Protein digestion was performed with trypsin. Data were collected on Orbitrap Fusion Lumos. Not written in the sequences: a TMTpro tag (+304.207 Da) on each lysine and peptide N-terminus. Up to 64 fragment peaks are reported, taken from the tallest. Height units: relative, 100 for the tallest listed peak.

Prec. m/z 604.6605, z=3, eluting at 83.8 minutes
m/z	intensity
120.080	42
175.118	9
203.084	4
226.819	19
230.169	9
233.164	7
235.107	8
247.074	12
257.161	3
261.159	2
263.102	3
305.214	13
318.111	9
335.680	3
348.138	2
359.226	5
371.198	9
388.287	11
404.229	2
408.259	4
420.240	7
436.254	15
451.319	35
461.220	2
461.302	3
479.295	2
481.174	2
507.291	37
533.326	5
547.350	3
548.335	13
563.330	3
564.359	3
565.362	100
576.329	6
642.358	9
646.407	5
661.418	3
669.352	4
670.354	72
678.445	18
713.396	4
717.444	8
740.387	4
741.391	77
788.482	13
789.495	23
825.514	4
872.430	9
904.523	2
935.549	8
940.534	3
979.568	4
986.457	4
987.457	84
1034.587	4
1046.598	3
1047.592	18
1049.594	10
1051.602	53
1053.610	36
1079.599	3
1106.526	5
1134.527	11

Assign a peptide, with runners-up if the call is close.
MAYAMDFINK (firm)

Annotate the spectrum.
120.080 -> Imm-F | 203.084 -> int(AM) | 233.164 -> int(FI-CO) | 235.107 -> int(AY) | 247.074 -> int(MD) | 261.159 -> int(FI) | 263.102 -> int(DF) | 305.214 -> tag ion | 318.111 -> int(AMD) | 408.259 -> a1 | 436.254 -> b1 | 451.319 -> y1 | 479.295 -> a2 | 481.174 -> int(YAMD) | 507.291 -> b2 | 547.350 -> y2-H2O | 548.335 -> y2-NH3 | 565.362 -> y2 | 642.358 -> a3 | 661.418 -> y3-NH3 | 670.354 -> b3 | 678.445 -> y3 | 713.396 -> a4 | 741.391 -> b4 | 825.514 -> y4 | 872.430 -> b5 | 940.534 -> y5 | 987.457 -> b6 | 1106.526 -> a7 | 1134.527 -> b7
Another precursor seems to contribute: DIIAAFVR (2+, m/z 604.87): 175.118 -> y1 | 533.326 -> b2 | 563.330 -> y5 | 646.407 -> b3 | 717.444 -> b4 | 788.482 -> b5 | 789.495 -> y7 | 935.549 -> b6